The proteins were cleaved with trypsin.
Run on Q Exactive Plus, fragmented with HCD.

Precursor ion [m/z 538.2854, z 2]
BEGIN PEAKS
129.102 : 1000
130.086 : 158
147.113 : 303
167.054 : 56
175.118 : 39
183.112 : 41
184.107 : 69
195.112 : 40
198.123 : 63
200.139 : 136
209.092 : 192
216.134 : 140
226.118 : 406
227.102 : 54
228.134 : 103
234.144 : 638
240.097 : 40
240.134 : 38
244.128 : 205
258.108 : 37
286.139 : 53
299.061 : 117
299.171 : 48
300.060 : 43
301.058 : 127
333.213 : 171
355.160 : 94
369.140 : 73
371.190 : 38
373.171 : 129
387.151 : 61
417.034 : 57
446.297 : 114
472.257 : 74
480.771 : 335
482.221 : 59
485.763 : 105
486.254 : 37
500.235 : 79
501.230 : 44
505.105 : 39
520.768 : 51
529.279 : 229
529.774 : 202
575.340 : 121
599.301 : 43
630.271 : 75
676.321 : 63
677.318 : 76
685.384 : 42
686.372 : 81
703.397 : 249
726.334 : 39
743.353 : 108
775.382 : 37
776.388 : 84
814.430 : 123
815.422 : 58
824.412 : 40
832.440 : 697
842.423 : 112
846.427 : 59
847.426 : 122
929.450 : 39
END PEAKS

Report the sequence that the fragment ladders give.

The neutral mass is 1074.556 Da for the 2+ precursor at m/z 538.2854.

Stepping through the y ions from the C-terminus, beginning from water plus a proton (19.018):
y1 147.113: +128.095 = K
y2 234.144: +87.031 = S
y3 333.213: +99.069 = V
y4 446.297: +113.084 = L/I
y5 575.340: +129.043 = E
y6 703.397: +128.057 = Q
y7 832.440: +129.043 = E
Mass difference, last y ion to MH+: 243.12 = a gap consistent with D + K, or R + S

The b-ion series, read from the N-terminus, with a start of 1.007 (one proton):
b2 244.128: +243.121 = a gap consistent with D + K, or G + W, or R + S
b3 373.171: +129.043 = E
b4 501.230: +128.059 = Q
b5 630.271: +129.041 = E
b6 743.353: +113.082 = L/I
b7 842.423: +99.070 = V
b8 929.450: +87.027 = S
Spacing between the final b ion and MH+ minus water: 128.10 = K

Combined: {243.121}EQELVSK. These steps give only the mass of each gap. Each L may be isoleucine.

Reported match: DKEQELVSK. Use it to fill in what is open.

DK accounts for the 243.121 gap (calc. 243.122).
Total: 1074.556 Da calculated, 1074.556 Da from the precursor.

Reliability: 0.99
Fragment assignments: y1-H2O 129.102; y1-NH3 130.086; y1 147.113; a2 216.134; b2-H2O 226.118; b2-NH3 227.102; y2 234.144; int EQ-H2O 240.097; b2 244.128; int EQ 258.108; y3 333.213; b3-H2O 355.160; int EQE-H2O 369.140; int QEL 371.190; b3 373.171; int EQE 387.151; y4 446.297; y8-NH3 2+ 472.257; y8 2+ 480.771; int EQEL 500.235; b4 501.230; prec-H2O 2+ 529.279; prec-NH3 2+ 529.774; y5 575.340; b5 630.271; y6-H2O 685.384; y6-NH3 686.372; y6 703.397; b6-NH3 726.334; b6 743.353; y7-H2O 814.430; b7-H2O 824.412; y7 832.440; b7 842.423; b8 929.450